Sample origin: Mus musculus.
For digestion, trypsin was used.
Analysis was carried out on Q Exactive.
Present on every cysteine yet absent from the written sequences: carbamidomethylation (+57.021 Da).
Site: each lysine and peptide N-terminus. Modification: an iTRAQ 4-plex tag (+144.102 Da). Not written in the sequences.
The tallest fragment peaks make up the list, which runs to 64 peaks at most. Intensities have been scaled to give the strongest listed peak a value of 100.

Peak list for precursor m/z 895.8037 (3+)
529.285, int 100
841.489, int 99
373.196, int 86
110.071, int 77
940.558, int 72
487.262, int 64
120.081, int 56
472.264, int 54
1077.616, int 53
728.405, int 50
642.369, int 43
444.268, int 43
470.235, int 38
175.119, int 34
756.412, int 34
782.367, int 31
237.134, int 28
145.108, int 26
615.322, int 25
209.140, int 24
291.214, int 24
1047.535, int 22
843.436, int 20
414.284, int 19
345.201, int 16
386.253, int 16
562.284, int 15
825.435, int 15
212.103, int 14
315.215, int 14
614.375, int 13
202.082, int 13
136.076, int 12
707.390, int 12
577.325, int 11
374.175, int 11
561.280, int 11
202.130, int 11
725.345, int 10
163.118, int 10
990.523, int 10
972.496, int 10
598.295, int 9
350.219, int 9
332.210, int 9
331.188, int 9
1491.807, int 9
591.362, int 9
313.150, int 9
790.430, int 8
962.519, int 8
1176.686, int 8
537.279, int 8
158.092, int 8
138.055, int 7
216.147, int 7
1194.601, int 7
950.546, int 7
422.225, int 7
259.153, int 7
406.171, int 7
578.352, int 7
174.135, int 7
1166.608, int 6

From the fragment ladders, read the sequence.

Precursor neutral mass is 2684.389 Da (m/z 895.8037, charge state 3+).

Beginning at water plus a proton (19.018), read the y ions from the C-terminus:
y1 175.119: +156.101 = R
y? 487.262: +312.143 = residues left unassigned
y? 615.322: +128.060 = Q
y? 728.405: +113.083 = L/I
y? 841.489: +113.084 = L/I
y? 940.558: +99.069 = V
y? 1077.616: +137.058 = H
y? 1176.686: +99.070 = V
y? 1491.807: +315.121 = a gap (could be E + W, in either order)
Spacing between the final y ion and MH+: 1193.59 = residues left unassigned

From the N-terminus, the b series, with one proton (1.007) as its origin:
b1 202.130: +201.123 = G with the terminal +144.10
b2 259.153: +57.023 = G
b3 373.196: +114.043 = N
b4 472.264: +99.068 = V
b5 529.285: +57.021 = G
b6 642.369: +113.084 = L/I
b7 756.412: +114.043 = N
b? 1047.535: +291.123 = a gap (could be Q + Y, in either order)
b? 1194.601: +147.066 = F

The steps fix GGNVGLN(291.123 Da)F(315.121 Da)VHVLLQ(312.143 Da)R, where a mass stands for residues that they leave open. L is written for L/I.

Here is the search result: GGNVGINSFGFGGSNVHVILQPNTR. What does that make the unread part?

SFG accounts for the 291.123 gap (calc. 291.122).
GGSN accounts for the 315.121 gap (calc. 315.118).
PNT accounts for the 312.143 gap (calc. 312.143).
Total: 2684.390 Da calculated, 2684.389 Da from the precursor.

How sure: 0.99
Fragment ions:
- 529.285: b(5)
- 841.489: y(7)
- 373.196: b(3)
- 110.071: immonium H
- 940.558: y(8)
- 487.262: y(4)
- 120.081: immonium F
- 472.264: b(4)
- 1077.616: y(9)
- 728.405: y(6)
- 642.369: b(6)
- 444.268: a(4)
- 470.235: y(4)-17
- 175.119: y(1)
- 756.412: b(7)
- 237.134: int. VH
- 145.108: tag ion
- 615.322: y(5)
- 209.140: int. VH-28
- 1047.535: b(10)
- 345.201: a(3)
- 825.435: b(8)-18
- 212.103: int. PN
- 614.375: a(6)
- 202.082: int. NS
- 202.130: b(1)
- 972.496: b(9)-18
- 598.295: y(5)-17
- 350.219: int. HVI
- 1491.807: y(14)
- 313.150: int. PNT
- 1176.686: y(10)
- 158.092: y(1)-17
- 1194.601: b(11)
- 259.153: b(2)
- 406.171: int. NSFG
- 174.135: a(1)
- 1166.608: a(11)